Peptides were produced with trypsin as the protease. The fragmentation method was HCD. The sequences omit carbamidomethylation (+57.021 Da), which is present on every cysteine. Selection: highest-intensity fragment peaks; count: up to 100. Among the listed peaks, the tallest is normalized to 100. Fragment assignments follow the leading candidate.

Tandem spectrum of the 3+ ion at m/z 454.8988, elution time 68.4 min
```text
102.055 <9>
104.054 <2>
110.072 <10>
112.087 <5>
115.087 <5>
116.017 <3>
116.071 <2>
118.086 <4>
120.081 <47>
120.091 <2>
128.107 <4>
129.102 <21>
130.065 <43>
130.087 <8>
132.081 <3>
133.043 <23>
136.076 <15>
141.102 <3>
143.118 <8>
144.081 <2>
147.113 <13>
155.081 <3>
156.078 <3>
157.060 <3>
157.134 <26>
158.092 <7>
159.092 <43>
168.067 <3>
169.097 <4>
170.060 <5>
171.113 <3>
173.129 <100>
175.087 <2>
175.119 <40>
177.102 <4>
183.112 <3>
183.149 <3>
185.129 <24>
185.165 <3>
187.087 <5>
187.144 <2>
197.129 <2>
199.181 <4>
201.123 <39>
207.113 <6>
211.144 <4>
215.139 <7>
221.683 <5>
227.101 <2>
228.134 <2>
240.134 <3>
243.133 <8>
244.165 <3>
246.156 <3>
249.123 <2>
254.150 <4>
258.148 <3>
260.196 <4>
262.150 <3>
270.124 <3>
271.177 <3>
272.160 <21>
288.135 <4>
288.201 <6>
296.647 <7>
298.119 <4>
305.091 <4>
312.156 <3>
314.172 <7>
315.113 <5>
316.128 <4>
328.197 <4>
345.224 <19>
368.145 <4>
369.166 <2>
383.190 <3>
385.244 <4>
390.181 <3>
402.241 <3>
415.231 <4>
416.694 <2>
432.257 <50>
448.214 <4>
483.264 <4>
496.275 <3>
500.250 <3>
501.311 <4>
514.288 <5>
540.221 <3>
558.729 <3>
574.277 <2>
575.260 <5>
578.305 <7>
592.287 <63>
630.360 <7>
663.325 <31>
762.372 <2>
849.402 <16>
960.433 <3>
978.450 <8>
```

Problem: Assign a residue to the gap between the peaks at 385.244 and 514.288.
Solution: For a gap of 129.044, the match is glutamate (E), with residue mass 129.043.

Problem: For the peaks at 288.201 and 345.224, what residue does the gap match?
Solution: Measured gap 57.023 versus residue mass 57.021: a match to glycine (G).

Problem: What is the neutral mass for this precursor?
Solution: 1361.675 Da, obtained as 3 × (m/z − 1.00728).

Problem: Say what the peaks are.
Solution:
175.119 y1
288.201 y2
345.224 y3
432.257 y4
592.287 y5
296.647 y5^2
663.325 y6
849.402 y7
978.450 y8
201.123 b2
272.160 b3
385.244 b4
514.288 b5
158.092 y1-NH3
271.177 y2-NH3
328.197 y3-NH3
415.231 y4-NH3
574.277 y5-H2O
575.260 y5-NH3
288.135 y5-NH3^2
416.694 y7-NH3^2
960.433 y8-H2O
183.112 b2-H2O
254.150 b3-H2O
496.275 b5-H2O
173.129 a2
244.165 a3
143.118 internal GI-CO
157.134 internal LA-CO
171.113 internal GI
185.129 internal LA
215.139 internal LE-CO
243.133 internal LE
298.119 internal EW-H2O
305.091 internal CSG
314.172 internal ALE
316.128 internal EW
500.250 internal ALEW
102.055 imm. E
112.087 imm. R-NH3
133.043 imm. C(cam)
159.092 imm. W

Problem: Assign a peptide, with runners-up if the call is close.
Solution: SLALEWACSGIR
Estimated probability: 99%
Other candidates: n/a

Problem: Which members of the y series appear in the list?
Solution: y1, y2, y3, y4, y5, y6, y7 and y8.

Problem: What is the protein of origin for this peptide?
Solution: Peroxisomal trans-2-enoyl-CoA reductase (PECR, Q9BY49), residues 184 to 195.

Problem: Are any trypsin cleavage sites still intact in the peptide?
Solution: The peptide contains none.